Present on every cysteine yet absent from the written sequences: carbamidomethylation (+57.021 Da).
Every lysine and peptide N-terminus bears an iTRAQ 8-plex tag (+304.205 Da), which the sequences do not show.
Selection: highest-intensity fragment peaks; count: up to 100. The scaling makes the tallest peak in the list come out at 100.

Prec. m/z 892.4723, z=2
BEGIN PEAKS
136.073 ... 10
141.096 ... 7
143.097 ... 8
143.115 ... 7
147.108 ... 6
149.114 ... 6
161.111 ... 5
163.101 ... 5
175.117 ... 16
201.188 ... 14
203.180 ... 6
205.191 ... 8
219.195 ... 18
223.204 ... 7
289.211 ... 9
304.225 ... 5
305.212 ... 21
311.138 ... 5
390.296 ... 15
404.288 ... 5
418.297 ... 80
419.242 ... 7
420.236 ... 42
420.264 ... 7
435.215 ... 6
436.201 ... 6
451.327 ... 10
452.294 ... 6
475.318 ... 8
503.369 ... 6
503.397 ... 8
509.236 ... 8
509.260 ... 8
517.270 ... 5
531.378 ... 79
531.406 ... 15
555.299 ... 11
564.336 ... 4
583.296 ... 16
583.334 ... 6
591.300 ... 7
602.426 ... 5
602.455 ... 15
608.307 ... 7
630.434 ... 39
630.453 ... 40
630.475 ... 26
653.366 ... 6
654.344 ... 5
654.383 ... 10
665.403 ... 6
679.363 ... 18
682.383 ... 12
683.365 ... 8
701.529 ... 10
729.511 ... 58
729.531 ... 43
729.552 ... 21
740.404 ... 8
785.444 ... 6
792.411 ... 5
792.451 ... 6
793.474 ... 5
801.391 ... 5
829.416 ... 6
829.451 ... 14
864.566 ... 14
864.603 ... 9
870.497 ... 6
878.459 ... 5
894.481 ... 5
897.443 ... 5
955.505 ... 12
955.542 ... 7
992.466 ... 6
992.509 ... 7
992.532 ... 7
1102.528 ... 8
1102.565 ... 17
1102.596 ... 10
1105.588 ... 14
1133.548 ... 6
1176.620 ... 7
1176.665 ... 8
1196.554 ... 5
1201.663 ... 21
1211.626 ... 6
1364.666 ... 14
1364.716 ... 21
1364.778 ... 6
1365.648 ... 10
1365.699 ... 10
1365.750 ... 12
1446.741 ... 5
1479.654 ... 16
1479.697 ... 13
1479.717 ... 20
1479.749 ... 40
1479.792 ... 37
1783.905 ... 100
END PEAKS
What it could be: {"DYVFYLAVGNYR": 0.99}
Mods: only the fixed ones; Chemical formula: C78[13C]7H122N19[15N]O22; Theoretical neutral mass: 1782.9248 Da; Precursor mass error: +3.0 ppm; Matched intensity: 19%; Backbone bonds with an ion: 9 of 11; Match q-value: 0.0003; From protein: Fission, mitochondrial 1 (FIS1, A0ABI7W8W4); Protein positions: 143-154; Protein's organism: Felis catus; Neutral mass: 1782.930 Da; Residues the ladder does not order: V8-N10
Peak annotations: 136.073 [imm. Y], 175.117 [y1+], 305.212 [tag ion], 420.236 [b1+], 555.299 [a2+], 583.296 [b2+], 608.307 [y5+], 654.383 [a3+], 679.363 [y6+], 682.383 [b3+], 792.451 [y7+], 829.451 [b4+], 955.505 [y8+], 992.509 [b5+], 1102.565 [y9+], 1105.588 [b6+], 1176.620 [b7+], 1364.716 [y11+], 1446.741 [b10+]

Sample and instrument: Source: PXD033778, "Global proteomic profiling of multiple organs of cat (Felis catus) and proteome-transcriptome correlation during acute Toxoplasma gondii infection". The sample was sourced from Felis catus. Sample details: time: 7 days post-infection. Protease: trypsin. Acquisition instrument: TripleTOF 5600.